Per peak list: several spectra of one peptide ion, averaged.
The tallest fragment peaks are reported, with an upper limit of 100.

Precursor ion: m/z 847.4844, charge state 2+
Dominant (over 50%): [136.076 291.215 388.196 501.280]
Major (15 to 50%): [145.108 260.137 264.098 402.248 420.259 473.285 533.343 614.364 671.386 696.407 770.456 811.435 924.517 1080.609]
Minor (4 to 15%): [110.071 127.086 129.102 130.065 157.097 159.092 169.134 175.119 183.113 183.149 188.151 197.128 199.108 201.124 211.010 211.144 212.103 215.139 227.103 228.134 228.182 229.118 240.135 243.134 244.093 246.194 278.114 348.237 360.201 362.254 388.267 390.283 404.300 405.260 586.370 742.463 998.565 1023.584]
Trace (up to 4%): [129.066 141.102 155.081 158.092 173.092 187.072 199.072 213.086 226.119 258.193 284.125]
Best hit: (itraq4)-DQILGVLDYLEK(itraq4)
Match confidence: very high
Intensity explained: 77%
Bonds covered: 11 of 11
Order not fixed by the main ion series: none
Assigned peaks:
mz,ion
291.215,y1
501.280,b3
388.196,b2
136.076,imm. Y
696.407,y4
1080.609,y8
420.259,y2
473.285,a3
533.343,y3
671.386,b5
614.364,b4
924.517,y6
260.137,b1
811.435,y5
402.248,y2-H2O
145.108,intact tag
770.456,b6
215.139,internal LE-CO
129.102,internal GV-CO
998.565,b8
1023.584,y7
360.201,a2
201.124,internal LD-CO
742.463,a6
229.118,internal LD
586.370,a4
243.134,internal LE
157.097,internal GV

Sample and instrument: The sample was sourced from Plasmodium falciparum. These are HCD spectra.